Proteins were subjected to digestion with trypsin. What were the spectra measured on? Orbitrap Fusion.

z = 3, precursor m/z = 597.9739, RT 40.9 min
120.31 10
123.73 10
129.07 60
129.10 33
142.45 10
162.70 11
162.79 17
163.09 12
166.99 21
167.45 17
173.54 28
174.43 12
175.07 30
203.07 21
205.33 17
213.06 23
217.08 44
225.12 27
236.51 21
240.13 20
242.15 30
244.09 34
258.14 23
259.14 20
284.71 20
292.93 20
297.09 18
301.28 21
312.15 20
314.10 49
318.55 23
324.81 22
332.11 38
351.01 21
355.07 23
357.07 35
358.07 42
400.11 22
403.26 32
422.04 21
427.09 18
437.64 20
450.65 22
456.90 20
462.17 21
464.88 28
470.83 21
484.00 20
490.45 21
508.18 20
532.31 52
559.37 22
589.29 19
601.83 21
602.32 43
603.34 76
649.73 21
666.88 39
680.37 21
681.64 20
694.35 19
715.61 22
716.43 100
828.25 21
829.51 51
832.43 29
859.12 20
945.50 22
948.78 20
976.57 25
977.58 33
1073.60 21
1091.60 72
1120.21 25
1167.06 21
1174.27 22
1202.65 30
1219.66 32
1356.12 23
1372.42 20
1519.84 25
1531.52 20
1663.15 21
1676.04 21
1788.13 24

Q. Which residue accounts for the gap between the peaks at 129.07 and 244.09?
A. Taking the difference yields 115.02, in agreement with aspartate (D), residue mass 115.03.

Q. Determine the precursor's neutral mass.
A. Neutral mass: 1790.900 Da; formula: (m/z − 1.00728) × 3.

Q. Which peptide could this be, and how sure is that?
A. GADSELQDFLLAEKQK (99%)

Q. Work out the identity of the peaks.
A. 403.26: y3 +KQK, 532.31: y4 +E, 603.34: y5 +A, 716.43: y6 +L, 829.51: y7 +L, 976.57: y8 +F, 1091.60: y9 +D, 1219.66: y10 +Q, 666.88: y11²⁺ +L, 832.43: y14²⁺ +DSE, 129.07: b2 +GA, 244.09: b3 +D, 129.10: y1-H2O, 258.14: y2-NH3, 1073.60: y9-H2O, 1202.65: y10-NH3, 601.83: y10-NH3²⁺, 314.10: internal DSE-H2O, 332.11: internal DSE

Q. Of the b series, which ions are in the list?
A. b2 and b3.

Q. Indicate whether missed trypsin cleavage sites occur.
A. 1 missed: after K14.

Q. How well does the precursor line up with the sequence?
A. A theoretical m/z of 597.9756 puts the error at -2.9 ppm.

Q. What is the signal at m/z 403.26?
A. The peak at m/z 403.26 belongs to y3, i.e. the last 3 residues (KQK), charge 1+.